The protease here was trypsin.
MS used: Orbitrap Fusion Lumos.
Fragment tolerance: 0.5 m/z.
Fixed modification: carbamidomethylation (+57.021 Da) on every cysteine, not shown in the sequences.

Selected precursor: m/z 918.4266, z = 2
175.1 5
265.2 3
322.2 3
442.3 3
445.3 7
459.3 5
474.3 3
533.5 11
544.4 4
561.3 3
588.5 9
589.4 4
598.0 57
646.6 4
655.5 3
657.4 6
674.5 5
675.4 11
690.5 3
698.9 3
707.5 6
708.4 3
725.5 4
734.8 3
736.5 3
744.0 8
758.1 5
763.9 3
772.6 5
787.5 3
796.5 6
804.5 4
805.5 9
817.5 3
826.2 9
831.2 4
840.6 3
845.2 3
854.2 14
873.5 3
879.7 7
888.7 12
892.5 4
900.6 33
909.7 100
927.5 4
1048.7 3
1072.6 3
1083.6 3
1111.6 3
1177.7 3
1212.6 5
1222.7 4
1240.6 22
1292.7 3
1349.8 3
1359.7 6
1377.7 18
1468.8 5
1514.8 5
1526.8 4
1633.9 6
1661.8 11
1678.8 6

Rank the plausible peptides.
EYFSDERLAEHHFR
How sure: 0.99
Runners-up: nothing close

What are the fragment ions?
175.1 is y1, 265.2 is a2, 322.2 is y2, 442.3 is y3-NH3, 459.3 is y3, 533.5 is y8^2, 598.0 is y9^2, 655.5 is y10^2, 698.9 is y11^2, 707.5 is y5-H2O, 725.5 is y5, 772.6 is y12^2, 796.5 is y6, 854.2 is y13^2, 892.5 is y7-NH3, 909.7 is parent-H2O^2, 927.5 is b7, 1048.7 is y8-NH3, 1083.6 is a9, 1111.6 is b9, 1177.7 is y9-NH3, 1212.6 is a10, 1222.7 is b10-H2O, 1240.6 is b10, 1292.7 is y10-NH3, 1359.7 is b11-H2O, 1377.7 is b11, 1514.8 is b12, 1526.8 is y12-NH3, 1633.9 is a13, 1661.8 is b13

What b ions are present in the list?
b7, b9, b10, b11, b12 and b13.

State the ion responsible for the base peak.
The signal at m/z 909.7 is annotated parent-H2O^2: the whole peptide after loss of water.

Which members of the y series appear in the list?
y1, y2, y3, y5, y6, y8, y9, y10, y11, y12 and y13.

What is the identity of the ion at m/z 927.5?
The peak at m/z 927.5 is the ion b7, which here means the first 7 residues (EYFSDER), charge 1+.